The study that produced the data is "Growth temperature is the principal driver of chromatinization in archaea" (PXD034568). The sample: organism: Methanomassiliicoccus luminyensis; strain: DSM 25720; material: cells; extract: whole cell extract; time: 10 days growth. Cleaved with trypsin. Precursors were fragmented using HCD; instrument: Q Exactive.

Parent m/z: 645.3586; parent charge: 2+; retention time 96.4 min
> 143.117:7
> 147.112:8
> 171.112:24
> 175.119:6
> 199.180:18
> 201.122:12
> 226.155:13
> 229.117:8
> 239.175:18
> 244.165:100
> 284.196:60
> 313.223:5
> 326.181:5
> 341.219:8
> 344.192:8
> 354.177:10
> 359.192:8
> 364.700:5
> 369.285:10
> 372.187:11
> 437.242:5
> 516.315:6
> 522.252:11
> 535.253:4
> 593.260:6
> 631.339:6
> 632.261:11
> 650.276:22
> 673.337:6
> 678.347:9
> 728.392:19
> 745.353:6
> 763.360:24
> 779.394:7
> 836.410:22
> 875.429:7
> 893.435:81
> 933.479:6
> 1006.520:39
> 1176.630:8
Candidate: IGIIGGTGVYPDK (prob. 75%); else IGIIGGTGVYDPK (prob. 20%)
Precursor neutral mass: 1288.703 Da
Fragment ions under the best match: 893.435 y9 | 284.196 b3 | 1006.520 y10 | 171.112 b2 | 836.410 y8 | 522.252 y4 | 678.347 y6 | 147.112 y1 | 341.219 GIIG internal | 359.192 y3 | 1176.630 y12 | 779.394 y7 | 143.117 a2 | 875.429 y9-H2O